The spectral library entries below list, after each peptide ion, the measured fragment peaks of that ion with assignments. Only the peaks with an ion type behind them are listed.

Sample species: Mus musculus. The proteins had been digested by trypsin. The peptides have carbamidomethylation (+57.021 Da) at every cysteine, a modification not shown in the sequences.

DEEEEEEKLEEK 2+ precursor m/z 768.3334
'102.06': 203 (immonium E); '129.10': 365 (y_1-H2O); '130.09': 206 (y_1-NH3); '147.11': 366 (y_1)
'217.08': 765 (a_2); '241.08': 235 (internal EE-H2O); '245.08': 1000 (b_2); '258.14': 366 (y_2-H2O)
'259.09': 351 (internal EE); '276.16': 363 (y_2); '370.13': 135 (internal EEE-H2O); '374.12': 405 (b_3)
'387.19': 217 (y_3-H2O); '388.13': 138 (internal EEE); '405.20': 167 (y_3); '503.16': 166 (b_4)
'518.28': 254 (y_4); '637.30': 327 (y_10-H2O^2); '646.38': 129 (y_5); '701.82': 126 (y_11-H2O^2)
'710.82': 122 (y_11^2); '759.33': 164 (parent-H2O^2); '759.81': 119 (parent-NH3^2); '775.42': 224 (y_6)
'904.46': 375 (y_7); '1015.50': 132 (y_8-H2O); '1033.50': 467 (y_8); '1131.46': 122 (b_9)
'1162.55': 425 (y_9); '1260.50': 187 (b_10); '1291.59': 228 (y_10)
Est. probability: 99%

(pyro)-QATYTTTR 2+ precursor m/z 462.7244
'101.07': 87 (immonium Q); '136.08': 1000 (immonium Y); '158.09': 78 (y_1-NH3); '175.12': 345 (y_1)
'276.17': 82 (y_2); '284.12': 64 (b_3); '377.21': 268 (y_3); '478.26': 671 (y_4)
'641.33': 177 (y_5)
Est. probability: 99%

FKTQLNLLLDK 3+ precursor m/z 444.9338
'120.08': 1000 (immonium F); '129.10': 788 (y_1-H2O); '130.09': 247 (y_1-NH3); '147.11': 527 (y_1)
'199.18': 144 (internal LL-CO); '200.14': 90 (internal LN-CO); '227.18': 145 (internal LL); '228.13': 120 (internal LN)
'230.11': 240 (internal TQ); '244.13': 121 (y_2-H2O); '262.14': 743 (y_2); '276.17': 160 (b_2)
'343.20': 68 (internal TQL); '375.22': 820 (y_3); '488.31': 519 (y_4); '505.28': 188 (b_4)
'618.36': 70 (b_5); '698.41': 108 (y_6-NH3); '715.44': 170 (y_6); '732.40': 119 (b_6)
Est. probability: 99%